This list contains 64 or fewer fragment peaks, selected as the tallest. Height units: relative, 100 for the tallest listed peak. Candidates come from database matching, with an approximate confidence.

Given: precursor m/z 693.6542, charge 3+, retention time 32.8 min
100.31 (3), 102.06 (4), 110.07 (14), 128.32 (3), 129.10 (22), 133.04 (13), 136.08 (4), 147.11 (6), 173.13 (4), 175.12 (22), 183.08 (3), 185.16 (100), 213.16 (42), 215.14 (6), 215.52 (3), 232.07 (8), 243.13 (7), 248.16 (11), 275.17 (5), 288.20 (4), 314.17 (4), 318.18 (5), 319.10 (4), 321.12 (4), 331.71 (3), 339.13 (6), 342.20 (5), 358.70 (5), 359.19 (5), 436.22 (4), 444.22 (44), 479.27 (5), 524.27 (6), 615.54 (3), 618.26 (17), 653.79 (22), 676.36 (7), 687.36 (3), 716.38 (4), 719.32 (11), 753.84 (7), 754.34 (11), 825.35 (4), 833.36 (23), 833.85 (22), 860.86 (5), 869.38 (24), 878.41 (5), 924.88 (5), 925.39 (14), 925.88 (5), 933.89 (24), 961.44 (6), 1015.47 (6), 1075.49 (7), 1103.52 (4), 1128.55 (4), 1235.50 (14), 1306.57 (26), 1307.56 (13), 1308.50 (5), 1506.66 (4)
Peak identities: 102.06 imm(E), 133.04 imm(C(cam)), 175.12 y1, 185.16 a2, 213.16 b2, 215.14 internal LE-CO, 232.07 internal AC[Carbamidomethyl], 243.13 internal LE, 319.10 internal AC[Carbamidomethyl]S, 342.20 b3, 444.22 y4, 618.26 y5, 653.79 y11²⁺, 719.32 y6, 753.84 y13²⁺, 754.34 y13²⁺ 13C, 825.35 y14-NH3²⁺, 833.36 y7, 833.85 y14²⁺, 860.86 y15-NH3²⁺, 869.38 y15²⁺, 924.88 y16-H2O²⁺, 925.39 y16-NH3²⁺, 933.89 y16²⁺, 961.44 y8, 1075.49 y9, 1306.57 y11, 1506.66 y13
Top hit: VLEAC[Carbamidomethyl]SIAC[Carbamidomethyl]NKNTC[Propionamide]PGDR (prob. 0.75)

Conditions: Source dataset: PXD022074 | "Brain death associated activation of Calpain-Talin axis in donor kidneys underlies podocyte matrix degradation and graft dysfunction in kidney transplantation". This one is from Homo sapiens. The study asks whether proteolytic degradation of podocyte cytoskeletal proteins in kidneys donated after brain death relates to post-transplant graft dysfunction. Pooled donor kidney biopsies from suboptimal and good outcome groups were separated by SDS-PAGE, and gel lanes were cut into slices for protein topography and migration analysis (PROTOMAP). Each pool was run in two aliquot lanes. Recorded for this sample: run type: fraction series; material: kidney cortex biopsy, pooled; fraction: gel slice 13. The peptides come from proteins digested with trypsin. Acquisition instrument: Q Exactive HF.